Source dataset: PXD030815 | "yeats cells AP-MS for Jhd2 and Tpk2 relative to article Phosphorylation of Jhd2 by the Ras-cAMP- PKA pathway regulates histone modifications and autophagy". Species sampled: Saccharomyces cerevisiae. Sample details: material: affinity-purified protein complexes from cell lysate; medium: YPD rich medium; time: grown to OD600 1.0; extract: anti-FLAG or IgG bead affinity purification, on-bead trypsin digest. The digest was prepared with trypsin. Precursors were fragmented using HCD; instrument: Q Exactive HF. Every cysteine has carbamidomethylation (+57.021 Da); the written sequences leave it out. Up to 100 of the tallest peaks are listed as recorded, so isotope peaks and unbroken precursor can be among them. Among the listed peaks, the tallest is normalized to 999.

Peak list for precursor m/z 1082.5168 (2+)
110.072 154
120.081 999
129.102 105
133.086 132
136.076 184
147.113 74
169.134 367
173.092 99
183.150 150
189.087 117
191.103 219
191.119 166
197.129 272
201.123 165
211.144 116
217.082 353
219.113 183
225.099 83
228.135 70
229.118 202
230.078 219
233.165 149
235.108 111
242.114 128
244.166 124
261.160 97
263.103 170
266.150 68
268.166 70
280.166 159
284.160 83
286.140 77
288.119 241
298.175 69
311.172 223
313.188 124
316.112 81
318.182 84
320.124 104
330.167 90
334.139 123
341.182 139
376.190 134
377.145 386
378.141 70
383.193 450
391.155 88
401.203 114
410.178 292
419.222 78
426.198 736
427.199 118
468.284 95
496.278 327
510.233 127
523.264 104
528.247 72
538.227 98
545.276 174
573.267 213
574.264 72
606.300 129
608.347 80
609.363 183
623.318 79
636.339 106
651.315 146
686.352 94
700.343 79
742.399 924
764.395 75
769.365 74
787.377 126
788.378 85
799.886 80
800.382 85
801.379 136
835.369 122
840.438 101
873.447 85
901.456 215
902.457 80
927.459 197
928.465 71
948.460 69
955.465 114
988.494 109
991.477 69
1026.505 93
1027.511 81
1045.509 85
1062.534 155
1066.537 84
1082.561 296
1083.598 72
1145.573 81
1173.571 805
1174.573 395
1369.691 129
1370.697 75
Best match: FADGFLIHSGQPVNDFIDTA
P(correct): 99%
Lower-ranked matches: none found
Intensity explained: 46%; Bonds covered: 14 of 19; Protein match: Small ribosomal subunit protein uS3 (RPS3, P05750); Location: 152-171; Protein's organism: Saccharomyces cerevisiae; Cleavage: one end was not made by the enzyme; Residues whose order the peaks leave open: F1-A2, P12-V13, N14-D15, I17-D18, T19-A20
Labelled peaks: 110.072: immonium H | 120.081: immonium F | 173.092: y2-18 | 191.103: y2 | 191.119: a2 | 219.113: b2 | 288.119: y3-18 | 311.172: internal PVN | 318.182: internal GFL | 320.124: internal DGF | 330.167: internal IDT | 334.139: b3 | 376.190: internal DFI | 377.145: internal NDF | 391.155: b4 | 401.203: y4-18 | 410.178: internal HSGQ | 419.222: y4 | 426.198: internal PVND | 427.199: internal PVND M+1 | 510.233: a5 | 523.264: b10^2+ | 538.227: b5 | 573.267: internal PVNDF | 623.318: a6 | 651.315: b6 | 686.352: internal PVNDFI | 764.395: b7 | 799.886: b15^2+ | 800.382: b15^2+ M+1 | 901.456: b8 | 902.457: b8 M+1 | 988.494: b9 | 991.477: y9 | 1045.509: b10 | 1145.573: a11 | 1173.571: b11 | 1174.573: b11 M+1 | 1369.691: b13 | 1370.697: b13 M+1